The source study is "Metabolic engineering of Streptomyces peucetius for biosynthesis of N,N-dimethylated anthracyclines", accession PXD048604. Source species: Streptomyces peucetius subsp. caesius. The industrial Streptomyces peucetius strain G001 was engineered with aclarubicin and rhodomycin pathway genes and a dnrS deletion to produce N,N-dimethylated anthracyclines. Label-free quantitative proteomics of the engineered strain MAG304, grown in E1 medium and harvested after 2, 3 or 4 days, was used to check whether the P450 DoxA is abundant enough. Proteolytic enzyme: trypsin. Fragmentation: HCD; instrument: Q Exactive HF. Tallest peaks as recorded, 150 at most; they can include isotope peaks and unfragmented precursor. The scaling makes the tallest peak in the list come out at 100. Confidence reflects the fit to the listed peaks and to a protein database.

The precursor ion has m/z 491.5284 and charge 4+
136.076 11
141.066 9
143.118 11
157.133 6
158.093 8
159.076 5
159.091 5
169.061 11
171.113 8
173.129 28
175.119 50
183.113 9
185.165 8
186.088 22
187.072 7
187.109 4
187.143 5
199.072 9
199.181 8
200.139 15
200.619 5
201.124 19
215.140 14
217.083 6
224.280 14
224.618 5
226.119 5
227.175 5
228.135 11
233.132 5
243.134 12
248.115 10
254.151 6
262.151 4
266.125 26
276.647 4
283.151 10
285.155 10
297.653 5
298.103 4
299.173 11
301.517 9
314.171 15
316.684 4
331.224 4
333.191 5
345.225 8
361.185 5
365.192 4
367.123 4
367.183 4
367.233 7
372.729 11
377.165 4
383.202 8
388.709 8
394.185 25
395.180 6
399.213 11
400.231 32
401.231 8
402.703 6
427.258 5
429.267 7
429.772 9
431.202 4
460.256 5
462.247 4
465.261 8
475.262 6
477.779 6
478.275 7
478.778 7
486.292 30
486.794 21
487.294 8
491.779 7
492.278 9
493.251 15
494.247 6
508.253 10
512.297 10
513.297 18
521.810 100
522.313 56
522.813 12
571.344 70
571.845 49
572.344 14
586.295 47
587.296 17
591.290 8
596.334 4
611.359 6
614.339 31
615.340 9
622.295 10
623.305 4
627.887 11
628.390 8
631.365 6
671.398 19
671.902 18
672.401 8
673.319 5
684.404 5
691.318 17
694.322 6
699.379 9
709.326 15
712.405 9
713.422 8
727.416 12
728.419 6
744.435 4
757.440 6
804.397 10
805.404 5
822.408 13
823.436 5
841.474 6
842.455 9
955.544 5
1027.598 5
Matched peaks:
143.118 internal-VA-CO
158.093 y1-NH3+
171.113 internal-VA
173.129 internal-SL-CO
175.119 y1+
183.113 internal-SL-H2O
186.088 internal-AN
187.109 internal-SV
199.072 internal-ES-H2O
199.181 internal-LI-CO
200.139 internal-QV-CO
201.124 internal-SL
217.083 internal-ES
227.175 internal-LI
228.135 internal-QV
248.115 b3-H2O+
266.125 b3+
285.155 internal-VAN
299.173 internal-ANL
331.224 y2+
365.192 internal-HQV
372.729 y6++
394.185 b4+
402.703 b8-H2O++
429.267 y7++
465.261 a5+
477.779 y8-NH3++
486.292 y8++
486.794 y8++ isotope
487.294 y8++ 2nd isotope
493.251 b5+
513.297 y9-NH3++
521.810 y9++
522.313 y9++ isotope
522.813 y9++ 2nd isotope
571.344 y10++
571.845 y10++ isotope
572.344 y10++ 2nd isotope
614.339 y5-NH3+
615.340 y5-NH3+ isotope
622.295 b6+
627.887 y11++
628.390 y11++ isotope
631.365 y5+
671.398 y12++
671.902 y12++ isotope
672.401 y12++ 2nd isotope
691.318 b7-H2O+
709.326 b7+
727.416 y6-NH3+
728.419 y6-NH3+ isotope
804.397 b8-H2O+
805.404 b8-H2O+ isotope
822.408 b8+
Proposed peptide: GAHQVESLVANLISVNRR
Assignment confidence: 0.99
Modified residues: none; Chemical formula: C83H143N29O26; Calculated mass: 1962.0759 Da; Cleavages seen: 13 of 17; Precursor neutral mass: 1962.084 Da; Order not fixed by the main ion series: G1-H3, S14-N16
Another precursor seems to contribute: IEALMDVLGEPQR/3 at m/z 490.93, with b2+ 243.134, b3+ 314.171, y3+ 400.231, b4+ 427.258, y5+ 586.295, b6+ 673.319, y6+ 699.379